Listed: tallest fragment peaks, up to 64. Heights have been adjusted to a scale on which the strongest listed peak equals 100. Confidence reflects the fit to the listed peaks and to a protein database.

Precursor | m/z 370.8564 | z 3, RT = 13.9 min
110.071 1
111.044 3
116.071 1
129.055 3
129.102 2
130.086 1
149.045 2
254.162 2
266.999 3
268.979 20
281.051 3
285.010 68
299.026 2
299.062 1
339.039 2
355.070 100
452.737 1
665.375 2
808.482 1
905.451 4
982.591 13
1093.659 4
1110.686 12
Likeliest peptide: STQESFRQK - 0.60
Annotation:
905.451,y7-17
129.102,y1-18
665.375,y5
452.737,y7-18(2+)
130.086,y1-17

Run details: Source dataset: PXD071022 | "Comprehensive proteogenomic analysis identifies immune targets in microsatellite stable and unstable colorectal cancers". In terms of species, the sample is from Homo sapiens. Sample conditions: material: primary tumor tissue (colon); clinical group: colorectal adenocarcinoma; extract: HLA class I peptides (W6/32 immunoprecipitation). The samples were not digested with a protease. The instrument used was Orbitrap Ascend.